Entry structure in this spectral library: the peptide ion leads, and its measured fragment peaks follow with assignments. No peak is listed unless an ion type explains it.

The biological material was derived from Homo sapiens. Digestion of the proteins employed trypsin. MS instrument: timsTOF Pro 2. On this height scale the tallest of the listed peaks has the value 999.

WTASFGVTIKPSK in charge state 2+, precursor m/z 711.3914
    270.1220(322) <b_2-H2O+>
    288.1350(248) <b_2+>
    415.2530(138) <y_8++>
    559.3090(177) <y_11-NH3++>
    572.3840(318) <y_5+>
    586.3070(140) <b_11-NH3++>
    655.4180(95) <y_6-H2O+>
    673.4200(686) <y_6+>
    702.8900(325) <precursor-NH3++>
    772.4970(146) <y_7+>
    829.5140(387) <y_8+>
    963.4750(89) <b_9+>
    976.5920(413) <y_9+>
    1063.6000(430) <y_10+>
    1134.6560(999) <y_11+>
    1235.7230(432) <y_12+>
Conf.: confident

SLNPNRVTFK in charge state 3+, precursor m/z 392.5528
    422.7390(142) <y_7-NH3++>
    482.2480(107) <int NPNR>
    650.3980(111) <y_5+>
    664.3440(136) <b_6-H2O+>
    682.3630(283) <b_6+>
    715.3860(224) <int PNRVTF>
    764.4380(549) <y_6+>
    861.4920(999) <y_7+>
    975.5320(404) <y_8+>
Conf.: confident